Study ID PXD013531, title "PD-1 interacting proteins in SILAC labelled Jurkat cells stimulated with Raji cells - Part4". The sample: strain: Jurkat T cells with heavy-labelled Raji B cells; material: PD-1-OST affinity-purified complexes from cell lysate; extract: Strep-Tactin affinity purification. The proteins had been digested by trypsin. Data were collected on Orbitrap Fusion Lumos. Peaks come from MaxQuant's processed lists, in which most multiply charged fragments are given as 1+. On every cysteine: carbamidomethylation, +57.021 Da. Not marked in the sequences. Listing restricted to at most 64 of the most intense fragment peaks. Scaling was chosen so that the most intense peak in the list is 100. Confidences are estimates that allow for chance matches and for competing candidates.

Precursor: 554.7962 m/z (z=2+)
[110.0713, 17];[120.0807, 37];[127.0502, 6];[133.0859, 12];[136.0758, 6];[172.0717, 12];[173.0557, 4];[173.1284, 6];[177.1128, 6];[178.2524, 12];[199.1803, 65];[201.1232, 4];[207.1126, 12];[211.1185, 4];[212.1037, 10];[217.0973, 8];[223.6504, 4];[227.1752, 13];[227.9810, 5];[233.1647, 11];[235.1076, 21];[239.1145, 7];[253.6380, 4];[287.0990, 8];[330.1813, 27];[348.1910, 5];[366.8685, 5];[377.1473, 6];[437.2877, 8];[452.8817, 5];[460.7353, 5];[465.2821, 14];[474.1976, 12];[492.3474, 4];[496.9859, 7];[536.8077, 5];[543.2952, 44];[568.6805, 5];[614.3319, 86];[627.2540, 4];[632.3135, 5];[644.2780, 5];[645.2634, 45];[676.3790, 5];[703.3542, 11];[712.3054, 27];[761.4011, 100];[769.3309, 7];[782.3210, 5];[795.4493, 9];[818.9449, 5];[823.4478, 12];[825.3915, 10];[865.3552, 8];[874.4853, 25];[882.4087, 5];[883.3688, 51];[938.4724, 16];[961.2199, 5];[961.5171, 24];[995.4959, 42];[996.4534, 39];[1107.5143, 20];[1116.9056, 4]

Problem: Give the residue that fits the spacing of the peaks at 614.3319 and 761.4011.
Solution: The gap amounts to 147.0692; the matching residue is phenylalanine (F) at residue mass 147.0684.

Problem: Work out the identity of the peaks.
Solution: 543.30 is y5, 614.33 is y6 +A, 761.40 is y7 +F, 874.49 is y8 +L, 961.52 is y9 +S, 235.11 is b2 +FS, 348.19 is b3 +L, 217.10 is b2-H2O, 330.18 is b3-H2O, 207.11 is a2, 120.08 is imm(F)

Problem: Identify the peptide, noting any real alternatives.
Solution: FSLFAGGMLR(+10.01)
Confidence in the match: 0.99

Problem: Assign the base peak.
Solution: The ion at m/z 761.4011 is y7, corresponding to the last 7 residues (FAGGMLR), charge 1+.

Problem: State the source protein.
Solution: Transmembrane emp24 domain-containing protein 9 (TMED9, Q9BVK6), residues 129 to 138.